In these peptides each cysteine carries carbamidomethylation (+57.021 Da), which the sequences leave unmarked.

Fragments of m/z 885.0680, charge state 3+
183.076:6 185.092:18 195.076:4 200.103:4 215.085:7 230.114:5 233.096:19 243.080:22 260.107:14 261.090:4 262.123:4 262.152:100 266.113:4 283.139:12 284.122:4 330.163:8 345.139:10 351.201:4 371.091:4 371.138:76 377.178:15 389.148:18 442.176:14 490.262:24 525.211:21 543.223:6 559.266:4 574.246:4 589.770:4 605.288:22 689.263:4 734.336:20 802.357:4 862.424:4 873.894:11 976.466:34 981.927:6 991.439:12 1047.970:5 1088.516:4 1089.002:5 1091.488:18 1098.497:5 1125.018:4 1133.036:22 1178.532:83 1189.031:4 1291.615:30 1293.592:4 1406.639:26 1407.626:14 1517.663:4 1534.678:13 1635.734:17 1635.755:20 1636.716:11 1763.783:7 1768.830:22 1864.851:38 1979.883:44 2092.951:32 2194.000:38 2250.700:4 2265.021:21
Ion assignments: 200.103 internal-QA; 230.114 internal-TQ; 233.096 a2; 243.080 b2-H2O; 260.107 internal-MQ; 261.090 b2; 262.152 y2; 330.163 internal-TLD; 345.139 internal-DTQ; 371.138 b3-H2O; 377.178 y3; 389.148 b3; 442.176 b4-H2O; 490.262 y4; 543.223 b5-H2O; 589.770 y10 2+; 605.288 y5; 734.336 y6; 862.424 y7; 873.894 y15-NH3 2+; 976.466 y8; 981.927 y17-NH3 2+; 1088.516 y19-H2O 2+; 1089.002 y19-NH3 2+; 1091.488 y9; 1133.036 y20 2+; 1178.532 y10; 1291.615 y11; 1406.639 y12; 1517.663 y13-NH3; 1534.678 y13; 1635.755 y14; 1763.783 y15; 1864.851 y16; 1979.883 y17; 2092.951 y18; 2194.000 y19; 2265.021 y20
Candidate peptides:
1. EMQATLDTQTQDISDNKEDIDSR	0.99
PTMs: none; Calculated mass: 2652.1821 Da; From protein: RRM domain-containing protein (BJF96_g7078, A0A2J8EZW0); Organism: Verticillium dahliae; Measured neutral mass: 2652.182 Da; Order not shown by the fragments: E1-M2, S22-R23

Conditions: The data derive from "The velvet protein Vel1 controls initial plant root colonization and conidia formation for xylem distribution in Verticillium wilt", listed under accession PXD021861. Sampled organism(s): Verticillium dahliae JR2. Conditions of this sample: strain: JR2; material: mycelium; medium: potato dextrose medium; time: 72 h growth; extract: GFP-Trap affinity pull-down. Digestion protease: trypsin. The mass spectrometer used for acquisition was Q Exactive HF. Where isotope peaks gave a fragment's charge, it was converted to its singly charged m/z.